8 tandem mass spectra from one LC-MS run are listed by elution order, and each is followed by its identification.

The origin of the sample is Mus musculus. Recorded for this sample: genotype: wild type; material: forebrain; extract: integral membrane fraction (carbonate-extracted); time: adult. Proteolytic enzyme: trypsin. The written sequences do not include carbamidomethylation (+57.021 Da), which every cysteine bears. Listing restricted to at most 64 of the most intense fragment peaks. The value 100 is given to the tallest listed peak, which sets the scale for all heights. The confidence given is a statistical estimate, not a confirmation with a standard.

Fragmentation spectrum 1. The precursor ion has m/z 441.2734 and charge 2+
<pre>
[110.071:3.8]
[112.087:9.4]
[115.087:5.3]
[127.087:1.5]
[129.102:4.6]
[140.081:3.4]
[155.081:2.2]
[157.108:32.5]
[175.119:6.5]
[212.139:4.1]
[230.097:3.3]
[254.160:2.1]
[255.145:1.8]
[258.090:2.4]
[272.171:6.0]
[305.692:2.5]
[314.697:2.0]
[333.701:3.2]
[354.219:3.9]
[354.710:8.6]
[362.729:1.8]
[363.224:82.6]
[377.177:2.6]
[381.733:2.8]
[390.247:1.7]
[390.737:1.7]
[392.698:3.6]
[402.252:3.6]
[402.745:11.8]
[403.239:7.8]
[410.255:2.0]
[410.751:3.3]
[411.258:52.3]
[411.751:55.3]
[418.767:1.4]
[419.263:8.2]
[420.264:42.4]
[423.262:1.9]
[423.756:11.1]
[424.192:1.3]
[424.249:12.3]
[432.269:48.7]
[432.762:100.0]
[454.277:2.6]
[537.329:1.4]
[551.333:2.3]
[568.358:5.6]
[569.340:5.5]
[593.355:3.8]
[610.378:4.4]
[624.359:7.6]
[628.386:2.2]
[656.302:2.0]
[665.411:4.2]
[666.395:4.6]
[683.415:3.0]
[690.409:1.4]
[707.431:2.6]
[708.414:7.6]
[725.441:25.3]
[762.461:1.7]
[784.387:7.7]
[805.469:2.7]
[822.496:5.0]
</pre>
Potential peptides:
  RPTVRPR | 0.99
Intensity explained: 53%; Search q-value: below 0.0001; Residues whose order the peaks leave open: T3-V4
Fragment matches:
<pre>
[110.071:3.8] ?
[112.087:9.4] immonium R-NH3
[115.087:5.3] ?
[127.087:1.5] ?
[129.102:4.6] ?
[140.081:3.4] ?
[155.081:2.2] ?
[157.108:32.5] y1-H2O
[175.119:6.5] y1
[212.139:4.1] ?
[230.097:3.3] ?
[254.160:2.1] b2
[255.145:1.8] y2-NH3
[258.090:2.4] ?
[272.171:6.0] y2
[305.692:2.5] b5++
[314.697:2.0] y5++
[333.701:3.2] ?
[354.219:3.9] b6++
[354.710:8.6] y6-NH3++
[362.729:1.8] ?
[363.224:82.6] y6++
[377.177:2.6] ?
[381.733:2.8] ?
[390.247:1.7] ?
[390.737:1.7] ?
[392.698:3.6] ?
[402.252:3.6] ?
[402.745:11.8] ?
[403.239:7.8] ?
[410.255:2.0] ?
[410.751:3.3] ?
[411.258:52.3] ?
[411.751:55.3] ?
[418.767:1.4] ?
[419.263:8.2] ?
[420.264:42.4] ?
[423.262:1.9] ?
[423.756:11.1] ?
[424.192:1.3] ?
[424.249:12.3] ?
[432.269:48.7] p-H2O++
[432.762:100.0] p-NH3++
[454.277:2.6] b4
[537.329:1.4] ?
[551.333:2.3] int(PTVRP)
[568.358:5.6] ?
[569.340:5.5] ?
[593.355:3.8] b5-NH3
[610.378:4.4] b5
[624.359:7.6] ?
[628.386:2.2] y5
[656.302:2.0] ?
[665.411:4.2] ?
[666.395:4.6] ?
[683.415:3.0] ?
[690.409:1.4] b6-NH3
[707.431:2.6] b6
[708.414:7.6] y6-NH3
[725.441:25.3] y6
[762.461:1.7] ?
[784.387:7.7] ?
[805.469:2.7] ?
[822.496:5.0] ?
</pre>

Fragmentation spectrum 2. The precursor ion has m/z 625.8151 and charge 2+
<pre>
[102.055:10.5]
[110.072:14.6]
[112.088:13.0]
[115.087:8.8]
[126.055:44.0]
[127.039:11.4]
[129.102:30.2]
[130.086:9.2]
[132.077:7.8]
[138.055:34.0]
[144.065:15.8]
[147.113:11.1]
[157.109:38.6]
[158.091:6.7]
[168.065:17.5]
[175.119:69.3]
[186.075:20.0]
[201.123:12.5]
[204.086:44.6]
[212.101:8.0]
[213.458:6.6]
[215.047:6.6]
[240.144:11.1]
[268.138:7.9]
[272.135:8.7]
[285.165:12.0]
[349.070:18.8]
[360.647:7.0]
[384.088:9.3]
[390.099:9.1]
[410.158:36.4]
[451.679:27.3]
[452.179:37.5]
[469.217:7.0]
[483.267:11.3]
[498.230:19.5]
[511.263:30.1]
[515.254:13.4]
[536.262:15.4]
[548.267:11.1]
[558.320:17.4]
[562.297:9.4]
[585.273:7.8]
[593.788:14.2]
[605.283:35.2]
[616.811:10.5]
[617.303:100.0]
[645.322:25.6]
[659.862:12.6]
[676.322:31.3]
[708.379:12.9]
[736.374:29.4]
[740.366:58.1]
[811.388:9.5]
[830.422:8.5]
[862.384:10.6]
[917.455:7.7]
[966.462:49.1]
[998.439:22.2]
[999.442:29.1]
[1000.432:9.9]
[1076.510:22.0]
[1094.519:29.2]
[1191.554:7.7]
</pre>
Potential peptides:
  RQPEPGAPGGER | 0.90
Intensity explained: 42%; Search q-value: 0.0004; Residues whose order the peaks leave open: P3-E4, P5-A7, P8-E11
Fragment matches:
<pre>
[102.055:10.5] immonium E
[110.072:14.6] ?
[112.088:13.0] immonium R-NH3
[115.087:8.8] ?
[126.055:44.0] ?
[127.039:11.4] ?
[129.102:30.2] ?
[130.086:9.2] ?
[132.077:7.8] ?
[138.055:34.0] ?
[144.065:15.8] ?
[147.113:11.1] ?
[157.109:38.6] y1-H2O
[158.091:6.7] y1-NH3
[168.065:17.5] ?
[175.119:69.3] y1
[186.075:20.0] ?
[201.123:12.5] ?
[204.086:44.6] ?
[212.101:8.0] int(PGG)
[213.458:6.6] ?
[215.047:6.6] ?
[240.144:11.1] ?
[268.138:7.9] b2-NH3
[272.135:8.7] ?
[285.165:12.0] b2
[349.070:18.8] ?
[360.647:7.0] ?
[384.088:9.3] ?
[390.099:9.1] ?
[410.158:36.4] ?
[451.679:27.3] ?
[452.179:37.5] ?
[469.217:7.0] ?
[483.267:11.3] a4
[498.230:19.5] y5-NH3
[511.263:30.1] b4
[515.254:13.4] y5
[536.262:15.4] ?
[548.267:11.1] ?
[558.320:17.4] ?
[562.297:9.4] ?
[585.273:7.8] ?
[593.788:14.2] ?
[605.283:35.2] ?
[616.811:10.5] p-H2O++
[617.303:100.0] p-NH3++
[645.322:25.6] ?
[659.862:12.6] ?
[676.322:31.3] ?
[708.379:12.9] a7
[736.374:29.4] b7
[740.366:58.1] y8
[811.388:9.5] ?
[830.422:8.5] ?
[862.384:10.6] ?
[917.455:7.7] ?
[966.462:49.1] y10
[998.439:22.2] ?
[999.442:29.1] ?
[1000.432:9.9] ?
[1076.510:22.0] b11
[1094.519:29.2] y11
[1191.554:7.7] ?
</pre>

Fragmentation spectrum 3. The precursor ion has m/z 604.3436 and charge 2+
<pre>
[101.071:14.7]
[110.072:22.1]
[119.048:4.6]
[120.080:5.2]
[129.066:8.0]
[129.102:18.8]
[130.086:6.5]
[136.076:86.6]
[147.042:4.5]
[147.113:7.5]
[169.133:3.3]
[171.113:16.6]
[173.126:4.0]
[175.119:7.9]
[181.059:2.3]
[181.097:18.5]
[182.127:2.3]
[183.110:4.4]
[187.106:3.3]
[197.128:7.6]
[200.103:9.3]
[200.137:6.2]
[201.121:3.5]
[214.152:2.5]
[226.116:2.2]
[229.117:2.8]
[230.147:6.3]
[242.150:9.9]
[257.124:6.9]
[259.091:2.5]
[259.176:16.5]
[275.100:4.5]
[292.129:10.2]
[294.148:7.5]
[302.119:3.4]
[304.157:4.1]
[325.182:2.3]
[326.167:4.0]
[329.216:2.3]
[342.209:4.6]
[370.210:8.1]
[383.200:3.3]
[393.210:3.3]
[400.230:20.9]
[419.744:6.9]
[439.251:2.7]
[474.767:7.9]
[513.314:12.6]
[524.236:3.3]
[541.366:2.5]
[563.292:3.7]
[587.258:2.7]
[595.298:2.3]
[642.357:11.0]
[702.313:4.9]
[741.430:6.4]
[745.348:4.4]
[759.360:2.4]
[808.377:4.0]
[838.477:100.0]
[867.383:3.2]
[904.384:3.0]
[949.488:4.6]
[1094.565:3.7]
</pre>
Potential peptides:
  IGAQPVEIPAGR | 0.99
Intensity explained: 40%; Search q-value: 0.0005; Residues whose order the peaks leave open: I1-G2, P9-G11
Fragment matches:
<pre>
[101.071:14.7] immonium Q
[110.072:22.1] ?
[119.048:4.6] ?
[120.080:5.2] ?
[129.066:8.0] ?
[129.102:18.8] ?
[130.086:6.5] ?
[136.076:86.6] ?
[147.042:4.5] ?
[147.113:7.5] ?
[169.133:3.3] ?
[171.113:16.6] b2
[173.126:4.0] ?
[175.119:7.9] y1
[181.059:2.3] ?
[181.097:18.5] ?
[182.127:2.3] ?
[183.110:4.4] ?
[187.106:3.3] ?
[197.128:7.6] ?
[200.103:9.3] ?
[200.137:6.2] ?
[201.121:3.5] ?
[214.152:2.5] a3
[226.116:2.2] ?
[229.117:2.8] ?
[230.147:6.3] ?
[242.150:9.9] b3
[257.124:6.9] int(GAQ)
[259.091:2.5] ?
[259.176:16.5] ?
[275.100:4.5] ?
[292.129:10.2] ?
[294.148:7.5] ?
[302.119:3.4] ?
[304.157:4.1] ?
[325.182:2.3] ?
[326.167:4.0] ?
[329.216:2.3] ?
[342.209:4.6] ?
[370.210:8.1] b4
[383.200:3.3] y4-NH3
[393.210:3.3] ?
[400.230:20.9] y4
[419.744:6.9] y8++
[439.251:2.7] ?
[474.767:7.9] y9-H2O++
[513.314:12.6] y5
[524.236:3.3] ?
[541.366:2.5] ?
[563.292:3.7] ?
[587.258:2.7] ?
[595.298:2.3] ?
[642.357:11.0] y6
[702.313:4.9] ?
[741.430:6.4] y7
[745.348:4.4] ?
[759.360:2.4] ?
[808.377:4.0] ?
[838.477:100.0] y8
[867.383:3.2] ?
[904.384:3.0] ?
[949.488:4.6] ?
[1094.565:3.7] ?
</pre>

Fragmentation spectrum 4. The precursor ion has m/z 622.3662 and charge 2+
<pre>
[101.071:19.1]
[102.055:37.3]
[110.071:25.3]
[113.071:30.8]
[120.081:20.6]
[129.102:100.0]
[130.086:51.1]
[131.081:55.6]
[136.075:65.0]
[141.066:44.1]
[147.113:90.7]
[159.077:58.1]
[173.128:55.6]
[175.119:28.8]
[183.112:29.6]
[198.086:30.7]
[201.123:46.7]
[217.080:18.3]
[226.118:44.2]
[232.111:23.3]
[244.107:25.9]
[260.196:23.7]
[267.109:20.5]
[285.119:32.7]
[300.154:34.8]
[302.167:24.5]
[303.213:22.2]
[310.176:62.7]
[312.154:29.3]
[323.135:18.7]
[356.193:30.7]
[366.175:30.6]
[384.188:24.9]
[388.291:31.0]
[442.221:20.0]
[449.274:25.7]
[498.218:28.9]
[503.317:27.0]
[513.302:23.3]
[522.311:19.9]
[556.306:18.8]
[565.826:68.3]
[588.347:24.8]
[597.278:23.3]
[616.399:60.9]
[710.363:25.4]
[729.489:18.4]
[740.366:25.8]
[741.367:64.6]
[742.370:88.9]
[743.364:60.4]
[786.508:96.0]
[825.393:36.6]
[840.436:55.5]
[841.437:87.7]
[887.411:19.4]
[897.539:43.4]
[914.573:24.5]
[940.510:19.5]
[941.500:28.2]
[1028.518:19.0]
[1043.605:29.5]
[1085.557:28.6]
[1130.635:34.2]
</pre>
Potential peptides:
  LSEQGILDKLK | 0.99
Intensity explained: 43%; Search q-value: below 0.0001; Residues whose order the peaks leave open: none
Fragment matches:
<pre>
[101.071:19.1] immonium Q
[102.055:37.3] immonium E
[110.071:25.3] ?
[113.071:30.8] ?
[120.081:20.6] ?
[129.102:100.0] y1-H2O
[130.086:51.1] y1-NH3
[131.081:55.6] ?
[136.075:65.0] ?
[141.066:44.1] ?
[147.113:90.7] y1
[159.077:58.1] ?
[173.128:55.6] a2
[175.119:28.8] ?
[183.112:29.6] b2-H2O
[198.086:30.7] ?
[201.123:46.7] b2
[217.080:18.3] ?
[226.118:44.2] ?
[232.111:23.3] ?
[244.107:25.9] ?
[260.196:23.7] y2
[267.109:20.5] ?
[285.119:32.7] ?
[300.154:34.8] ?
[302.167:24.5] a3
[303.213:22.2] ?
[310.176:62.7] ?
[312.154:29.3] b3-H2O
[323.135:18.7] ?
[356.193:30.7] ?
[366.175:30.6] ?
[384.188:24.9] ?
[388.291:31.0] y3
[442.221:20.0] ?
[449.274:25.7] y8-NH3++
[498.218:28.9] b5-NH3
[503.317:27.0] y4
[513.302:23.3] y9-H2O++
[522.311:19.9] y9++
[556.306:18.8] ?
[565.826:68.3] y10++
[588.347:24.8] ?
[597.278:23.3] ?
[616.399:60.9] y5
[710.363:25.4] ?
[729.489:18.4] y6
[740.366:25.8] ?
[741.367:64.6] ?
[742.370:88.9] ?
[743.364:60.4] ?
[786.508:96.0] y7
[825.393:36.6] ?
[840.436:55.5] ?
[841.437:87.7] ?
[887.411:19.4] ?
[897.539:43.4] y8-NH3
[914.573:24.5] y8
[940.510:19.5] ?
[941.500:28.2] ?
[1028.518:19.0] ?
[1043.605:29.5] y9
[1085.557:28.6] ?
[1130.635:34.2] y10
</pre>

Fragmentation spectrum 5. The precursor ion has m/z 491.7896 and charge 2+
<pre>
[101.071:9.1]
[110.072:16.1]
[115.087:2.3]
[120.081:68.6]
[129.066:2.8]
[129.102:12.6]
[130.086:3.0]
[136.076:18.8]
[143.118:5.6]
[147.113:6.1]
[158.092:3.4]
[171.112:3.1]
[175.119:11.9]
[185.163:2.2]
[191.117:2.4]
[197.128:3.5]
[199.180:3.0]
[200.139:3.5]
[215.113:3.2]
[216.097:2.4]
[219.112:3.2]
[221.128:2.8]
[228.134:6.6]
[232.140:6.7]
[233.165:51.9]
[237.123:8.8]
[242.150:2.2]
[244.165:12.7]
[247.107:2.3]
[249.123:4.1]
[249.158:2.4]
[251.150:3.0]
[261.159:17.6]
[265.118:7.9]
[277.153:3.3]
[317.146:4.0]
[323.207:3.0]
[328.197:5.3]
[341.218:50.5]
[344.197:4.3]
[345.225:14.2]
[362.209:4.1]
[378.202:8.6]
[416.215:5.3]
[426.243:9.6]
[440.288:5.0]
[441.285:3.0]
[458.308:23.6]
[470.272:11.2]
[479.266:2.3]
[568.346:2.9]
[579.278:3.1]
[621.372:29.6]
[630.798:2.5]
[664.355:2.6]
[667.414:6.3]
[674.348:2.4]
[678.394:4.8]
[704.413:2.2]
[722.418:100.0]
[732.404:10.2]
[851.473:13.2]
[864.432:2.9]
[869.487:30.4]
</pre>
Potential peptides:
  IFTYLIGR | 0.99
Intensity explained: 69%; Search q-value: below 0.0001; Residues whose order the peaks leave open: none
Fragment matches:
<pre>
[101.071:9.1] ?
[110.072:16.1] ?
[115.087:2.3] ?
[120.081:68.6] immonium F
[129.066:2.8] ?
[129.102:12.6] ?
[130.086:3.0] ?
[136.076:18.8] immonium Y
[143.118:5.6] int(IG-CO)
[147.113:6.1] ?
[158.092:3.4] y1-NH3
[171.112:3.1] int(IG)
[175.119:11.9] y1
[185.163:2.2] ?
[191.117:2.4] ?
[197.128:3.5] ?
[199.180:3.0] ?
[200.139:3.5] ?
[215.113:3.2] y2-NH3
[216.097:2.4] ?
[219.112:3.2] ?
[221.128:2.8] int(FT-CO)
[228.134:6.6] ?
[232.140:6.7] y2
[233.165:51.9] a2
[237.123:8.8] int(TY-CO)
[242.150:2.2] ?
[244.165:12.7] ?
[247.107:2.3] int(TY-H2O)
[249.123:4.1] int(FT)
[249.158:2.4] int(YL-CO)
[251.150:3.0] ?
[261.159:17.6] b2
[265.118:7.9] int(TY)
[277.153:3.3] int(YL)
[317.146:4.0] ?
[323.207:3.0] ?
[328.197:5.3] y3-NH3
[341.218:50.5] ?
[344.197:4.3] b3-H2O
[345.225:14.2] y3
[362.209:4.1] b3
[378.202:8.6] int(TYL)
[416.215:5.3] ?
[426.243:9.6] y7-H2O++
[440.288:5.0] ?
[441.285:3.0] y4-NH3
[458.308:23.6] y4
[470.272:11.2] ?
[479.266:2.3] ?
[568.346:2.9] ?
[579.278:3.1] ?
[621.372:29.6] y5
[630.798:2.5] ?
[664.355:2.6] ?
[667.414:6.3] ?
[674.348:2.4] ?
[678.394:4.8] ?
[704.413:2.2] y6-H2O
[722.418:100.0] y6
[732.404:10.2] ?
[851.473:13.2] y7-H2O
[864.432:2.9] ?
[869.487:30.4] y7
</pre>

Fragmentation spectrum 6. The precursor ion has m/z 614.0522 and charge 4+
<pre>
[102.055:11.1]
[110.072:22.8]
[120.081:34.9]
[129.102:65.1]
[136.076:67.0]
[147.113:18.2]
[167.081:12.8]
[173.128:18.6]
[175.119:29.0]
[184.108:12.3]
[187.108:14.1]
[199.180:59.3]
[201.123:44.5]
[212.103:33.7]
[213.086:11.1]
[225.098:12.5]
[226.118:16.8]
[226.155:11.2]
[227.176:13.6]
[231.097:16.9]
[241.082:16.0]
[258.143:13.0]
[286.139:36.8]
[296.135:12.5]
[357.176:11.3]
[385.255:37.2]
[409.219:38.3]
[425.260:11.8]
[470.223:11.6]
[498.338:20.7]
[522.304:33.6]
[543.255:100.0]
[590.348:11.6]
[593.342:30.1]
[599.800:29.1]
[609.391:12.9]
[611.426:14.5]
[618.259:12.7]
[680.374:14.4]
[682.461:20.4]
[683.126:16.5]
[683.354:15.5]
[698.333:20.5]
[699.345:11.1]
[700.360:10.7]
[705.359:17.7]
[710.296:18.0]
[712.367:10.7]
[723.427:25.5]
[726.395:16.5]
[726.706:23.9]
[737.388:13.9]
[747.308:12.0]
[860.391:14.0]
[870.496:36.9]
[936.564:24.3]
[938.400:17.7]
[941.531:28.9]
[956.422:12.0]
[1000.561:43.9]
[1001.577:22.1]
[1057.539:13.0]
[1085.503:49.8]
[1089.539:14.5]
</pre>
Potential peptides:
  EEPKEDIDVSILPQLEHCSSK | 0.90
Intensity explained: 31%; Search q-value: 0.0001; Residues whose order the peaks leave open: E1-D8, V9-I11, P13-Q14, H17-S20
Fragment matches:
<pre>
[102.055:11.1] a1
[110.072:22.8] immonium H
[120.081:34.9] ?
[129.102:65.1] y1-H2O
[136.076:67.0] ?
[147.113:18.2] y1
[167.081:12.8] ?
[173.128:18.6] ?
[175.119:29.0] ?
[184.108:12.3] ?
[187.108:14.1] ?
[199.180:59.3] ?
[201.123:44.5] ?
[212.103:33.7] ?
[213.086:11.1] ?
[225.098:12.5] ?
[226.118:16.8] ?
[226.155:11.2] ?
[227.176:13.6] ?
[231.097:16.9] a2
[241.082:16.0] b2-H2O
[258.143:13.0] ?
[286.139:36.8] ?
[296.135:12.5] ?
[357.176:11.3] ?
[385.255:37.2] ?
[409.219:38.3] ?
[425.260:11.8] ?
[470.223:11.6] int(PKED)
[498.338:20.7] ?
[522.304:33.6] ?
[543.255:100.0] y9++
[590.348:11.6] ?
[593.342:30.1] ?
[599.800:29.1] y10++
[609.391:12.9] ?
[611.426:14.5] ?
[618.259:12.7] y5
[680.374:14.4] ?
[682.461:20.4] ?
[683.126:16.5] ?
[683.354:15.5] ?
[698.333:20.5] int(PKEDID)
[699.345:11.1] ?
[700.360:10.7] ?
[705.359:17.7] ?
[710.296:18.0] b6-H2O
[712.367:10.7] ?
[723.427:25.5] ?
[726.395:16.5] ?
[726.706:23.9] ?
[737.388:13.9] ?
[747.308:12.0] y6
[860.391:14.0] y7
[870.496:36.9] ?
[936.564:24.3] ?
[938.400:17.7] b8-H2O
[941.531:28.9] ?
[956.422:12.0] b8
[1000.561:43.9] ?
[1001.577:22.1] ?
[1057.539:13.0] ?
[1085.503:49.8] y9
[1089.539:14.5] y19-NH3++
</pre>
Apparently also in the isolation window: LIGNM(ox)ALLPLR [z=2] - 175.119 y1; 227.176 b2; 385.255 y3; 498.338 y4; 611.426 y5; 682.461 y6; 1000.561 y9

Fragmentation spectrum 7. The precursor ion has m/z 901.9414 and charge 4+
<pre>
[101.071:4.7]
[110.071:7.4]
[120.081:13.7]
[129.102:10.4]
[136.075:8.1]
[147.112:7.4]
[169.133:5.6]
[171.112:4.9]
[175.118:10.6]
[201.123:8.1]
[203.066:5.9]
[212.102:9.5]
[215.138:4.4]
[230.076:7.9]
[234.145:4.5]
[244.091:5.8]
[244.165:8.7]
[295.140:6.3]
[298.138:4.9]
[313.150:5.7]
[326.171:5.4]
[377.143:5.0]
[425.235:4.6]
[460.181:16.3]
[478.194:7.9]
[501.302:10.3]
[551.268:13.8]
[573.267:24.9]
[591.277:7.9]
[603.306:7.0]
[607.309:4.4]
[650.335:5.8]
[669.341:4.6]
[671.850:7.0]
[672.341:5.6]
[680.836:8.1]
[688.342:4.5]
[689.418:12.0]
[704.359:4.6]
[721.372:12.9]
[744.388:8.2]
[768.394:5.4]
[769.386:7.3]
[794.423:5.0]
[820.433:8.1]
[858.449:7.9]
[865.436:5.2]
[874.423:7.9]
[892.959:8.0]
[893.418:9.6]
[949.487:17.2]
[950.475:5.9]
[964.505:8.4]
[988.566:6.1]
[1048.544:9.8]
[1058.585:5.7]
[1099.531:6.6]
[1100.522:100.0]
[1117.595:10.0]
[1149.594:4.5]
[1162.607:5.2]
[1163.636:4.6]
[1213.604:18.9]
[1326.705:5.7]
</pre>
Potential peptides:
  DSLSNYVFQGQHPLTLNESNPNTVEVAVSTESK | 0.90
Intensity explained: 28%; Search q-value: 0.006; Residues whose order the peaks leave open: D1-S2, L3-N22, S29-E31
Fragment matches:
<pre>
[101.071:4.7] immonium Q
[110.071:7.4] immonium H
[120.081:13.7] immonium F
[129.102:10.4] y1-H2O
[136.075:8.1] immonium Y
[147.112:7.4] y1
[169.133:5.6] ?
[171.112:4.9] ?
[175.118:10.6] ?
[201.123:8.1] ?
[203.066:5.9] b2
[212.102:9.5] ?
[215.138:4.4] ?
[230.076:7.9] ?
[234.145:4.5] y2
[244.091:5.8] ?
[244.165:8.7] ?
[295.140:6.3] int(PNT-H2O)
[298.138:4.9] b3-H2O
[313.150:5.7] int(PNT)
[326.171:5.4] ?
[377.143:5.0] ?
[425.235:4.6] ?
[460.181:16.3] ?
[478.194:7.9] ?
[501.302:10.3] ?
[551.268:13.8] y5
[573.267:24.9] ?
[591.277:7.9] ?
[603.306:7.0] ?
[607.309:4.4] ?
[650.335:5.8] y6
[669.341:4.6] ?
[671.850:7.0] y13-H2O++
[672.341:5.6] y13-NH3++
[680.836:8.1] ?
[688.342:4.5] ?
[689.418:12.0] ?
[704.359:4.6] ?
[721.372:12.9] y7
[744.388:8.2] ?
[768.394:5.4] ?
[769.386:7.3] ?
[794.423:5.0] ?
[820.433:8.1] y8
[858.449:7.9] ?
[865.436:5.2] ?
[874.423:7.9] ?
[892.959:8.0] ?
[893.418:9.6] ?
[949.487:17.2] y9
[950.475:5.9] y18-H2O++
[964.505:8.4] ?
[988.566:6.1] ?
[1048.544:9.8] y10
[1058.585:5.7] ?
[1099.531:6.6] ?
[1100.522:100.0] ?
[1117.595:10.0] ?
[1149.594:4.5] y11
[1162.607:5.2] ?
[1163.636:4.6] ?
[1213.604:18.9] ?
[1326.705:5.7] ?
</pre>

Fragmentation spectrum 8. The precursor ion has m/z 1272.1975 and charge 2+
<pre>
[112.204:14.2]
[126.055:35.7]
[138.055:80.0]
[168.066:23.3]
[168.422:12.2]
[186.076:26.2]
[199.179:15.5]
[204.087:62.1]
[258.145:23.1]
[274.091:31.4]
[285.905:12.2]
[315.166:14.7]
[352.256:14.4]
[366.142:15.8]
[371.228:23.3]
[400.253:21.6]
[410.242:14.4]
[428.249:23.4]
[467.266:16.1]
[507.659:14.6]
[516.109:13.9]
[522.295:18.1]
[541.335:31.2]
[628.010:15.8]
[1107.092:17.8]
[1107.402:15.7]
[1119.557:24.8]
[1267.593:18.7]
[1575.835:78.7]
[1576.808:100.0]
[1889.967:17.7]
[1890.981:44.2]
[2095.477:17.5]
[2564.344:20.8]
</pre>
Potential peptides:
  LISGIGIGGSLPIVFAYFSEFLSR | 0.90
Intensity explained: 29%; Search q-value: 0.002; Residues whose order the peaks leave open: L1-G4, I5-G6, G8-L11, P12-F15, A16-E20, F21-R24
Fragment matches:
<pre>
[112.204:14.2] ?
[126.055:35.7] ?
[138.055:80.0] ?
[168.066:23.3] ?
[168.422:12.2] ?
[186.076:26.2] ?
[199.179:15.5] a2
[204.087:62.1] ?
[258.145:23.1] int(ISG)
[274.091:31.4] ?
[285.905:12.2] ?
[315.166:14.7] int(SGIG)
[352.256:14.4] ?
[366.142:15.8] ?
[371.228:23.3] b4
[400.253:21.6] ?
[410.242:14.4] ?
[428.249:23.4] ?
[467.266:16.1] ?
[507.659:14.6] ?
[516.109:13.9] ?
[522.295:18.1] y4
[541.335:31.2] b6
[628.010:15.8] ?
[1107.092:17.8] y21-NH3++
[1107.402:15.7] ?
[1119.557:24.8] y9
[1267.593:18.7] ?
[1575.835:78.7] y13
[1576.808:100.0] ?
[1889.967:17.7] y17
[1890.981:44.2] ?
[2095.477:17.5] ?
[2564.344:20.8] ?
</pre>